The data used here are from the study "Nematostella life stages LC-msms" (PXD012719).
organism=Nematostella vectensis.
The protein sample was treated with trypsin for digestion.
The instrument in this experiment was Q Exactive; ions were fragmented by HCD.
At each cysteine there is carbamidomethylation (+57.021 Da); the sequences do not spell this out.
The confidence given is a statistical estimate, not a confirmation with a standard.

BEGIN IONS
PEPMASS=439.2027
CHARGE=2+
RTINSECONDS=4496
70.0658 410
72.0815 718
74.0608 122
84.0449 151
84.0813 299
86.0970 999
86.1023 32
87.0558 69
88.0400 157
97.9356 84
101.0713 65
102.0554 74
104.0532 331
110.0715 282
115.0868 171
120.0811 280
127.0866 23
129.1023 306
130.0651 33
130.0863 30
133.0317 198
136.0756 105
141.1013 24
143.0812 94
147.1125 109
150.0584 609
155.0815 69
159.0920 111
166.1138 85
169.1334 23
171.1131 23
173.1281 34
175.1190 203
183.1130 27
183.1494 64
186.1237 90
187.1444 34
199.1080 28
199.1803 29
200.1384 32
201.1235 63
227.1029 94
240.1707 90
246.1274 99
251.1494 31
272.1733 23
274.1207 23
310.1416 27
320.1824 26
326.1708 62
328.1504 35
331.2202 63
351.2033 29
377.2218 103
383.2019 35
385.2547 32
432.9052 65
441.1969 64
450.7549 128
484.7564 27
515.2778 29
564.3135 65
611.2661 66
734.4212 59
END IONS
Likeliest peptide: TPEVDSVM
Probability correct: 0.85
Could also be: another sequence or form, 0.15
PTMs: none; Chemical formula: C36H60N8O15S; Intensity explained: 36%; Protein: Protein kinase domain-containing protein (NEMVEDRAFT_v1g228964, A7RXS1); Location: 300-307; Organism: Nematostella vectensis; Observed mass: 876.391 Da; Order not fixed by the main ion series: T1-P2, V4-V7
Peak annotations: y1 = 150.0584, b2 = 199.1080, b3 = 328.1504, b3-H2O = 310.1416, b6-H2O = 611.2661, a1 = 74.0608, a2 = 171.1131, int. PEV = 326.1708, int. PEVD = 441.1969, imm P = 70.0658, imm V = 72.0815, imm E-H2O = 84.0449, imm D = 88.0400, imm E = 102.0554, imm M = 104.0532